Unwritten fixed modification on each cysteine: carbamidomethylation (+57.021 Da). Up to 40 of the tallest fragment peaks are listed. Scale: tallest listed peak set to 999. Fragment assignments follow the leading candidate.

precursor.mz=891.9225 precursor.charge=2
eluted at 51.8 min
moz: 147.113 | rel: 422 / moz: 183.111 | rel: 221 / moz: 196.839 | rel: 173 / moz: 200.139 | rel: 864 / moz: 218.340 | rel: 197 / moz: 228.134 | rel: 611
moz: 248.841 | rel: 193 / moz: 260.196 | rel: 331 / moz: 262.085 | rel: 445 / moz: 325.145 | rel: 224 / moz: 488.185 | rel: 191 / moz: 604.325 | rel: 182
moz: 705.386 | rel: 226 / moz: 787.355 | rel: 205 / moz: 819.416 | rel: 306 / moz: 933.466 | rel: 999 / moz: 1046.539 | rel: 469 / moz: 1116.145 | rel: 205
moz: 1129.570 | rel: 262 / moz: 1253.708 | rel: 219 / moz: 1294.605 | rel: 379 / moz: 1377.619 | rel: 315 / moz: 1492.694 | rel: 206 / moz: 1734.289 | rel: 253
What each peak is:
- 147.113: y1
- 200.139: a2
- 228.134: b2
- 260.196: y2
- 262.085: int(NM(ox))
- 325.145: b3-NH3
- 604.325: y5
- 705.386: y6
- 819.416: y7
- 933.466: y8
- 1046.539: y9
- 1294.605: y11
Candidate peptides:
1. NINM(ox)TM(ox)INNTNTELK (almost certain)
Modifications: oxidation on M4 and oxidation on M6; Calculated mass: 1781.8288 Da; Intensity explained: 67%; Backbone bonds with an ion: 9 of 14; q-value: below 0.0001; Source protein: Oligopeptide ABC transporter (Binding lipoprotein) (BATR1942_03350, A0ABM5LUU7); Protein positions: 247-261; Organism: Bacillus atrophaeus; Observed mass: 1781.830 Da; Order not shown by the fragments: N1-I2, N3-M4, T5-M6, N11-E13

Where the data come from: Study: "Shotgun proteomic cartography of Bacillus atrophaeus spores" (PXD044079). Source species: Bacillus atrophaeus ATCC 9372. Conditions of this sample: strain: ATCC 9372; material: spores; extract: SDS-PAGE single band, trypsin digest. Protease used: trypsin. What were the spectra measured on? Q Exactive HF.